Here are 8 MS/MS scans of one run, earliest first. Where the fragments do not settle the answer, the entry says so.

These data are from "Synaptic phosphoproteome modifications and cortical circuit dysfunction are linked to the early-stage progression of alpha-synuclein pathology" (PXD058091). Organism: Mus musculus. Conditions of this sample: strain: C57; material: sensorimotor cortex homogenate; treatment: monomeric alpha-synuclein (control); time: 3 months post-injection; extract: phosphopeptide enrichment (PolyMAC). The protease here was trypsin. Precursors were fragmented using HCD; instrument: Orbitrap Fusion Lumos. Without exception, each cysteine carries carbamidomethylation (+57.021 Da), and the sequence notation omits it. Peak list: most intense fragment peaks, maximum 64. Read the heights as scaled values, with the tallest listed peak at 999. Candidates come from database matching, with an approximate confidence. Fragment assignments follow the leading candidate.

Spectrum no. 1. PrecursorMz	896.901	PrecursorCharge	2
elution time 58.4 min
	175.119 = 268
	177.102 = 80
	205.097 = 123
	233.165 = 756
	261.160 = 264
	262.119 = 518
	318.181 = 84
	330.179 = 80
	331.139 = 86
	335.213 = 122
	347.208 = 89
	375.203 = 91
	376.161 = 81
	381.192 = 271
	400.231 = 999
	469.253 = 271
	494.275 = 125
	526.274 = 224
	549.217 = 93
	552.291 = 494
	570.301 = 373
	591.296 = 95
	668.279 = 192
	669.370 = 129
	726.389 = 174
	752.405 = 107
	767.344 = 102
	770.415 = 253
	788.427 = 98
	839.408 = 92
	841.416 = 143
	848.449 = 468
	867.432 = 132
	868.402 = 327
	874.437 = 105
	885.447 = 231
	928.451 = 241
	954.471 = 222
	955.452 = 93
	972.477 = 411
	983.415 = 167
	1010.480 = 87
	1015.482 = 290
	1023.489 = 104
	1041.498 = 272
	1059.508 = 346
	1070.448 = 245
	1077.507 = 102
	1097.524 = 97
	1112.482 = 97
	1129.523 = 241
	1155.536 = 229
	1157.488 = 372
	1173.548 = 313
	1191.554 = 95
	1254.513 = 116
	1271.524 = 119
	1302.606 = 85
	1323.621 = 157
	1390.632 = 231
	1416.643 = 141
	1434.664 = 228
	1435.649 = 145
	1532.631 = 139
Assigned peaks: 175.119 [y1], 177.102 [int(FG-CO)], 205.097 [int(FG)], 233.165 [a2], 261.160 [b2], 262.119 [int(FN)], 318.181 [b3], 347.208 [a4], 375.203 [b4], 376.161 [int(GGFN)], 400.231 [y3], 469.253 [y4-H3PO4], 549.217 [y4-H2O], 570.301 [y5-H3PO4], 668.279 [y5], 669.370 [y6-H3PO4], 767.344 [y6], 770.415 [y7-H3PO4], 868.402 [y7], 885.447 [y8-H3PO4], 972.477 [y9-H3PO4], 983.415 [y8], 1059.508 [y10-H3PO4], 1070.448 [y9], 1157.488 [y10], 1173.548 [y11-H3PO4], 1254.513 [y11-NH3], 1271.524 [y11], 1434.664 [y14-H3PO4], 1532.631 [y14]
ID: LFGGFNSSDTVTS[Phospho]PQR
ID confidence: 0.99
Other candidates: nothing close
Elemental formula: C74H114N21O29P
Neutral mass: 1791.787 Da

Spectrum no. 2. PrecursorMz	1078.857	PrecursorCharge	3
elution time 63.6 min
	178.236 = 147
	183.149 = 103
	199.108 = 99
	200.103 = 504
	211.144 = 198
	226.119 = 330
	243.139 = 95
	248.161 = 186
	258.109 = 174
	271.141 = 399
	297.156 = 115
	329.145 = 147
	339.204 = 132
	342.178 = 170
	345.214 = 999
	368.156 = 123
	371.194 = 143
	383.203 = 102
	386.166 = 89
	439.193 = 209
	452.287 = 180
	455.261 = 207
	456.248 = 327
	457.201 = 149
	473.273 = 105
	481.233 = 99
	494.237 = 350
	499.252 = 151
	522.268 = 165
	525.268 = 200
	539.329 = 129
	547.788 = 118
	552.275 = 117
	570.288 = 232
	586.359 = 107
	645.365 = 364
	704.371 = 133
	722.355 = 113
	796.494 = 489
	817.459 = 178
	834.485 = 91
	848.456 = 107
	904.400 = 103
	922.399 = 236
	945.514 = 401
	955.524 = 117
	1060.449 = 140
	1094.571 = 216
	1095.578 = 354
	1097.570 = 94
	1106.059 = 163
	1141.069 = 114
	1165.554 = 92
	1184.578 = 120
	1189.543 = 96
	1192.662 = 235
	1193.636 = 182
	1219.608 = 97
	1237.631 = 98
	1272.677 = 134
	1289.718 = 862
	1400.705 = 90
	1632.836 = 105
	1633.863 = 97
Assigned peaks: 183.149 [int(PL-CO)], 199.108 [int(PT)], 200.103 [b3], 211.144 [int(PL)], 226.119 [int(QP)], 248.161 [y2], 258.109 [int(AAD)], 271.141 [b4], 329.145 [int(AAAD)], 339.204 [int(QPL)], 342.178 [b5], 345.214 [y3], 371.194 [int(AADL)], 439.193 [b6-H2O], 452.287 [int(QPLL)], 455.261 [y4-H2O], 456.248 [y4-NH3], 457.201 [b6], 473.273 [y4], 494.237 [int(PPGGGQ)], 552.275 [b7-H2O], 570.288 [b7], 586.359 [y5], 645.365 [y13²⁺], 796.494 [y7], 1106.059 [y22²⁺], 1192.662 [y12], 1289.718 [y13]
ID: GAAAADLLSSS[Phospho]PESQHGGTQPPGGGQPLLQPTK
ID confidence: 0.55
Other candidates: GAAAADLLS[Phospho]SSPESQHGGTQPPGGGQPLLQPTK, probability 0.20; GAAAADLLSS[Phospho]SPESQHGGTQPPGGGQPLLQPTK, probability 0.15
Positional isomers that this scan does not fully resolve.
Neutral mass: 3233.549 Da

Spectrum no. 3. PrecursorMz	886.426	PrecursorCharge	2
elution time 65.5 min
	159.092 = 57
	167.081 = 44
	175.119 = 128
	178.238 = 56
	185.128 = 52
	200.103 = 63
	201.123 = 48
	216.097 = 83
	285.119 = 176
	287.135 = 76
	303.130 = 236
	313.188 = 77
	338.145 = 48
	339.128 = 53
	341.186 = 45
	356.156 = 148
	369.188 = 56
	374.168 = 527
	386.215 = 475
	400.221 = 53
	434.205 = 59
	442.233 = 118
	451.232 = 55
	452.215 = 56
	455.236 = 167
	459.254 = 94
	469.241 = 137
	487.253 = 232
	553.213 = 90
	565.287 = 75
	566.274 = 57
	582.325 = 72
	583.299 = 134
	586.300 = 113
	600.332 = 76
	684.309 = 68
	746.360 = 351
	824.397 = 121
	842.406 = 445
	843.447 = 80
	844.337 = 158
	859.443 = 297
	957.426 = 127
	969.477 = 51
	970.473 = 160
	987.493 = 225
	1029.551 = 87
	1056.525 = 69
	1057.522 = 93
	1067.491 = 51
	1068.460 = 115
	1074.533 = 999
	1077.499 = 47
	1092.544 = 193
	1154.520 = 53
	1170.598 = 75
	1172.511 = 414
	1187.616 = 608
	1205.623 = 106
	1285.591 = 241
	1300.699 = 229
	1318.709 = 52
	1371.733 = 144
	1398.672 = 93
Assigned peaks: 175.119 [y1], 185.128 [int(AL)], 200.103 [int(QA)], 201.123 [int(LS)], 216.097 [int(SQ)], 285.119 [b3-H2O], 287.135 [int(SQA)], 303.130 [b3], 313.188 [int(QAL)], 356.156 [b4-H2O], 369.188 [y3-NH3], 374.168 [b4], 386.215 [y3], 400.221 [int(SQAL)], 455.236 [y4-H3PO4], 459.254 [a5], 469.241 [b5-H2O], 487.253 [b5], 553.213 [y4], 582.325 [b6-H2O], 600.332 [b6], 746.360 [y6-H3PO4], 844.337 [y6], 859.443 [y7-H3PO4], 957.426 [y7], 987.493 [y8-H3PO4], 1068.460 [y8-NH3], 1172.511 [y9], 1187.616 [y10-H3PO4], 1285.591 [y10], 1300.699 [y11-H3PO4], 1371.733 [y12-H3PO4], 1398.672 [y11]
ID: SSQALLSQLYQS[Phospho]PNR
ID confidence: 0.99
Other candidates: nothing close
Elemental formula: C72H119N22O28P
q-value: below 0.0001
Neutral mass: 1770.837 Da

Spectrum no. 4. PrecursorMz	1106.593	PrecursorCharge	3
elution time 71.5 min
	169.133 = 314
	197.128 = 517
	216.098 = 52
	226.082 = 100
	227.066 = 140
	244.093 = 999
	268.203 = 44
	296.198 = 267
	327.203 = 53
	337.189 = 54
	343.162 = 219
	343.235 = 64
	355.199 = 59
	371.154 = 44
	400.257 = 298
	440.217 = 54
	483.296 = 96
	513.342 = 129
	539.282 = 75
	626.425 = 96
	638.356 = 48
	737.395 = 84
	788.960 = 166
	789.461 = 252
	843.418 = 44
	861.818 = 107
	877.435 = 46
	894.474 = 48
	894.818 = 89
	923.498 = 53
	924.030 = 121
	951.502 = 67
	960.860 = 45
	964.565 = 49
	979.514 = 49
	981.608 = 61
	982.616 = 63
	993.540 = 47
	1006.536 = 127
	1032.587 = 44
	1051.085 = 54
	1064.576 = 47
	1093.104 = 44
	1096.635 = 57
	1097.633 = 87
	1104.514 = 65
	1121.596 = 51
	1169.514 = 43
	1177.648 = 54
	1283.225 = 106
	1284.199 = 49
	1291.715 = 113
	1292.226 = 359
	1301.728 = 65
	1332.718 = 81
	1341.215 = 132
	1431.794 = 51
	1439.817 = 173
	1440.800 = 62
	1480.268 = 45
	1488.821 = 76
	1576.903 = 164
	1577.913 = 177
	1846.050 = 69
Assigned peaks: 169.133 [int(VP-CO)], 197.128 [int(VP)], 216.098 [a2], 226.082 [b2-H2O], 227.066 [b2-NH3], 244.093 [b2], 296.198 [int(VPV)], 327.203 [int(PTK)], 343.162 [b3], 343.235 [y3], 355.199 [int(PGSL)], 400.257 [y4], 440.217 [b4], 483.296 [int(PGSLK)], 513.342 [y5], 539.282 [b5], 626.425 [y6], 638.356 [b6], 788.960 [y16²⁺], 789.461 [y16²⁺ 13C], 981.608 [y10], 982.616 [y10 13C], 1096.635 [y11], 1177.648 [b12], 1291.715 [y27-H3PO4²⁺], 1576.903 [y16], 1577.913 [y16 13C], 1846.050 [y19]
ID: DQVPVVPGSLKGQS[Phospho]PTAPGPTKDQGAVLLGPVK
ID confidence: 0.80
Other candidates: DQVPVVPGS[Phospho]LKGQSPTAPGPTKDQGAVLLGPVK, probability 0.10
Positional isomers that this scan does not fully resolve.
Neutral mass: 3316.757 Da

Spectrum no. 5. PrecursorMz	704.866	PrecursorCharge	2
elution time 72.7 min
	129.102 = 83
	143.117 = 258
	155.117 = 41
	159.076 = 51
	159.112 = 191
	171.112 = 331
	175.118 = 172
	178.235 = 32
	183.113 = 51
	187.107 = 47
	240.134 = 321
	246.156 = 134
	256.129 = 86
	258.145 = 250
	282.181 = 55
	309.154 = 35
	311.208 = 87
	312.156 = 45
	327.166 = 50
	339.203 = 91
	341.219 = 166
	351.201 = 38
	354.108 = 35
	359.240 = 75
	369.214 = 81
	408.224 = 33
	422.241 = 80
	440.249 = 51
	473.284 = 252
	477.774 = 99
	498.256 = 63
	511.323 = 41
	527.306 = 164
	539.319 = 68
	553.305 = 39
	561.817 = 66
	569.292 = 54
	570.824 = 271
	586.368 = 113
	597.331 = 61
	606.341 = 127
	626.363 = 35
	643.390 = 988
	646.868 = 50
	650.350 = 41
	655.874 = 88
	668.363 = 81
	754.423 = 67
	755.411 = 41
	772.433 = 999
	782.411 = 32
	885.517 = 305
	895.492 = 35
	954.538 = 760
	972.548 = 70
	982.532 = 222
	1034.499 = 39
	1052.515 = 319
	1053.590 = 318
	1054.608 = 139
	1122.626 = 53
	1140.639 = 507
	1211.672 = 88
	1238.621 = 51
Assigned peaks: 143.117 [a2], 159.076 [int(AS)], 159.112 [int(SV-CO)], 171.112 [b2], 175.118 [y1], 187.107 [int(SV)], 240.134 [b3-H2O], 246.156 [y2], 258.145 [b3], 339.203 [b4-H2O], 341.219 [int(LNL)], 354.108 [int(SVS[Phospho])], 359.240 [y3], 473.284 [y4], 477.774 [y9-H3PO4²⁺], 527.306 [y10-H3PO4²⁺], 539.319 [b6-H3PO4], 570.824 [y11-H3PO4²⁺], 586.368 [y5], 606.341 [y12-H3PO4²⁺], 626.363 [y6-NH3], 643.390 [y6], 655.874 [precursor-H3PO4²⁺], 668.363 [b7-H3PO4], 754.423 [y7-H2O], 755.411 [y7-NH3], 772.433 [y7], 885.517 [y8], 954.538 [y9-H3PO4], 1034.499 [y9-H2O], 1052.515 [y9], 1140.639 [y11-H3PO4], 1211.672 [y12-H3PO4], 1238.621 [y11]
ID: VASVS[Phospho]LEGLNLAR
ID confidence: 0.99
Other candidates: nothing close
Elemental formula: C57H102N17O22P
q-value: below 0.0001
Neutral mass: 1407.717 Da

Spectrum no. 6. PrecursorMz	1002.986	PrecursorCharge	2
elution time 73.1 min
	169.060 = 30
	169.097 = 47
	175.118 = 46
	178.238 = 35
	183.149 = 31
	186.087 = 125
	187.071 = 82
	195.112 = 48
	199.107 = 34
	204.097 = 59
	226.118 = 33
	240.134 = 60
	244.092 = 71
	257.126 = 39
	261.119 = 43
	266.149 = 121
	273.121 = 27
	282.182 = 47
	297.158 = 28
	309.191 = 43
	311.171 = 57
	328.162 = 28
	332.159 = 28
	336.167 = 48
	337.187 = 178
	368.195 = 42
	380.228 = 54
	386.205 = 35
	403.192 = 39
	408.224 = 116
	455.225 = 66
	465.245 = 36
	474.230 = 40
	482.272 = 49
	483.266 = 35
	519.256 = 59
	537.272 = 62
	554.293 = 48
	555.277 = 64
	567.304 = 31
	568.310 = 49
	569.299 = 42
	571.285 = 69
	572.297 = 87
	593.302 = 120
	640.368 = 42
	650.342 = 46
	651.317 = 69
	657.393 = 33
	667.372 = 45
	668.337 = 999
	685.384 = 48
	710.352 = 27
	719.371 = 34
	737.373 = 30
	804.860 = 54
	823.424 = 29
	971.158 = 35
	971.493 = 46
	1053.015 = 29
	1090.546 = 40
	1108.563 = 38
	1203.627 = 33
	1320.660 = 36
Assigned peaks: 169.097 [b2-H2O], 186.087 [y2-H2O], 187.071 [y2-NH3], 195.112 [int(PP)], 199.107 [int(PT)], 204.097 [y2], 240.134 [int(PAA)], 244.092 [y3-NH3], 257.126 [int(AGQ)], 261.119 [y3], 266.149 [int(PPA)], 273.121 [int(SNA)], 282.182 [b3-H2O], 311.171 [int(PAAA)], 328.162 [int(AAGQ)], 332.159 [y4], 337.187 [int(PPAA)], 386.205 [int(LSNA)], 403.192 [y5], 408.224 [int(PPAAA)], 465.245 [int(PPAAAG)], 474.230 [y6], 554.293 [b6-H2O], 555.277 [b6-NH3], 571.285 [y7], 572.297 [b6], 651.317 [y8-NH3], 657.393 [a7], 667.372 [b7-H2O], 668.337 [y8], 685.384 [b7]
ID: VSLSNALSSPTS[Phospho]LPPAAAGQG
ID confidence: 0.45
Other candidates: VSLSNALSS[Phospho]PTSLPPAAAGQG, probability 0.35; VSLSNALSSPT[Phospho]SLPPAAAGQG, probability 0.05; VSLSNALS[Phospho]SPTSLPPAAAGQG, probability 0.05
Positional isomers that this scan does not fully resolve.
Neutral mass: 2003.957 Da

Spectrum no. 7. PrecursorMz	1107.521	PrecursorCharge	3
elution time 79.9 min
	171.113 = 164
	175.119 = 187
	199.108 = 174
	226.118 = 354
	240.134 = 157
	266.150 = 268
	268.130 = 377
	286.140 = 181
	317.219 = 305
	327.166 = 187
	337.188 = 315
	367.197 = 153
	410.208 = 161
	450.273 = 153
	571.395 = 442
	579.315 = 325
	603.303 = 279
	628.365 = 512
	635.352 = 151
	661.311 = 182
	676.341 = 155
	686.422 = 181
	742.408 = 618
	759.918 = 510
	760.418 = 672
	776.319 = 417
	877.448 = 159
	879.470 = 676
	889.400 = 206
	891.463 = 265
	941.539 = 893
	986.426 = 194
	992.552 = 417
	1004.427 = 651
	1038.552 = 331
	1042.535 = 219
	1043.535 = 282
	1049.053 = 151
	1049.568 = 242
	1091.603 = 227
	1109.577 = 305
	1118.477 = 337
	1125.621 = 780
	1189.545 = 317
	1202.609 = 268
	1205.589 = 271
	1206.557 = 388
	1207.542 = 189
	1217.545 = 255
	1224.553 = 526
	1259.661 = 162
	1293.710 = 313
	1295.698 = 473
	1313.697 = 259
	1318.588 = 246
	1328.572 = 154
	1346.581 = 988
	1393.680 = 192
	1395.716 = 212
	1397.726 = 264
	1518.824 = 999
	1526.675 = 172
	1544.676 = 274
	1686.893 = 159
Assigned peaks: 175.119 [y1], 571.395 [y5], 603.303 [y11²⁺], 686.422 [y6], 776.319 [b7], 889.400 [b8], 941.539 [y9], 986.426 [b9-NH3], 1205.589 [y11], 1295.698 [y13-H3PO4], 1328.572 [b13-NH3], 1393.680 [y13], 1526.675 [b15-NH3]
ID: RDTSSNDINGGVEPTPSTVSTPS[Phospho]PSADLLGLR
ID confidence: 0.30
Other candidates: RDTSSNDINGGVEPTPSTVST[Phospho]PSPSADLLGLR, probability 0.30; RDTSSNDINGGVEPTPSTVS[Phospho]TPSPSADLLGLR, probability 0.10; RDTSSNDINGGVEPT[Phospho]PSTVSTPSPSADLLGLR, probability 0.10
Positional isomers that this scan does not fully resolve.
Neutral mass: 3319.541 Da

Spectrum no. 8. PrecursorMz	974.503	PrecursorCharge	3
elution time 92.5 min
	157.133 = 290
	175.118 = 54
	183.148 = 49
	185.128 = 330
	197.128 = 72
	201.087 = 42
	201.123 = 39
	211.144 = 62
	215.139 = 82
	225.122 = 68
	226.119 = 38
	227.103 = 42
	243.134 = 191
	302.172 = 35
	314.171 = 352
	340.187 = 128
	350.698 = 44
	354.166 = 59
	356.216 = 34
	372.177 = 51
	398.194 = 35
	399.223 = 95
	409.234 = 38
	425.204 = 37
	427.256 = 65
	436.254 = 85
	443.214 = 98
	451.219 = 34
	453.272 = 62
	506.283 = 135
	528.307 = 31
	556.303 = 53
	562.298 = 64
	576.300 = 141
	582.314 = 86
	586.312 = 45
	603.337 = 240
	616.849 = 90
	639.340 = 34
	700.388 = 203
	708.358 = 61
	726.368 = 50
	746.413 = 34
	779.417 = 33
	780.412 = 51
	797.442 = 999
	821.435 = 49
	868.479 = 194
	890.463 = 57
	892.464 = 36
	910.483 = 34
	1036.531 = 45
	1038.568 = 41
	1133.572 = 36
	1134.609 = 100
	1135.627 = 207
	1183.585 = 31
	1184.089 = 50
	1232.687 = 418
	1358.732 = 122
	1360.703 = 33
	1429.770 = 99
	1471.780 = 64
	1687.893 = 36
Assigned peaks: 157.133 [a2], 175.118 [y1], 183.148 [int(PL-CO)], 185.128 [b2], 201.123 [int(SL)], 211.144 [int(PL)], 215.139 [int(LE-CO)], 225.122 [int(LE-H2O)], 227.103 [int(EP)], 243.134 [int(LE)], 302.172 [y5²⁺], 314.171 [b3], 340.187 [int(LEP)], 350.698 [y6²⁺], 354.166 [int(ELE-H2O)], 356.216 [int(LEL)], 372.177 [int(ELE)], 399.223 [y7²⁺], 409.234 [y3], 427.256 [b4], 436.254 [int(PPGLA)], 453.272 [int(LEPL)], 506.283 [y4], 556.303 [b5], 582.314 [int(PLELE)], 586.312 [y5-NH3], 603.337 [y5], 616.849 [y12²⁺], 700.388 [y6], 780.412 [y7-NH3], 797.442 [y7], 868.479 [y8], 1134.609 [y23-H3PO4²⁺], 1135.627 [y11], 1183.585 [y23²⁺], 1184.089 [y23²⁺ 13C], 1232.687 [y12], 1358.732 [y14-H3PO4], 1429.770 [y15-H3PO4]
ID: ALELEPLELEGSLAGS[Phospho]PPGLAPPPPPHR
ID confidence: 0.99
Other candidates: nothing close
Elemental formula: C129H206N33O42P
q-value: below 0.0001
Neutral mass: 2920.487 Da